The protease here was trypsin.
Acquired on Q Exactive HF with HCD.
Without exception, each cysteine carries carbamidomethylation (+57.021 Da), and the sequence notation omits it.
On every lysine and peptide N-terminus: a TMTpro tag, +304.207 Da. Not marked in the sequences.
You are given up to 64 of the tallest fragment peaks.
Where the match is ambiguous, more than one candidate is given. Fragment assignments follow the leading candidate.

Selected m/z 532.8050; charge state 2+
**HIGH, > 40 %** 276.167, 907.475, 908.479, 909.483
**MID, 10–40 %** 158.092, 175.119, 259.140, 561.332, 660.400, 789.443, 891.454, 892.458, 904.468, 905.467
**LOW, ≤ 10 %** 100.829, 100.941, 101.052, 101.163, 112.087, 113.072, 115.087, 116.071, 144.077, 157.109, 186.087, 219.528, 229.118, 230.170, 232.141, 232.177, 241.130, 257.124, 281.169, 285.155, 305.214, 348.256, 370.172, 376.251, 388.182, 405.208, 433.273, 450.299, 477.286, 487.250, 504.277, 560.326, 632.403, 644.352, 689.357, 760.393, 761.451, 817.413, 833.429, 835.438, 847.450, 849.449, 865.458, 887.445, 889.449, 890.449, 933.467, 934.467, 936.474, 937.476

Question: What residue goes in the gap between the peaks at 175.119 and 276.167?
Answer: Delta = 101.048; match: threonine (T) (residue mass 101.048).

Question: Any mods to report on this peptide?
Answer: No, none.

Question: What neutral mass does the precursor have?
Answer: Multiplying (m/z − 1.00728) by 2 gives a neutral mass of 1063.595 Da.

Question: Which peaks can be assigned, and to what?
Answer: y1 +R = 175.119 | y2 +T = 276.167 | y3 +E = 405.208 | y4 +V = 504.277 | y6 +GQ = 689.357 | b1 +A = 376.251 | b2 +G = 433.273 | b3 +Q = 561.332 | b4 +V = 660.400 | b5 +E = 789.443 | y1-H2O = 157.109 | y1-NH3 = 158.092 | y2-NH3 = 259.140 | y3-NH3 = 388.182 | y4-NH3 = 487.250 | a1 = 348.256 | a4 = 632.403 | a5 = 761.451 | internal GQV = 285.155 | imm(R-NH3) = 112.087 | intact tag = 305.214

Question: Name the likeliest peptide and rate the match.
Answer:
1. AGQVETR [99%]

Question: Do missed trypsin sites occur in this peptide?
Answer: Missed cleavages: none.

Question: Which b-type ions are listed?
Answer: b1, b2, b3, b4 and b5.

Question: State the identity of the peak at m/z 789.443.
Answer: The m/z 789.443 peak is b5, meaning the first 5 residues (AGQVE), charge 1+.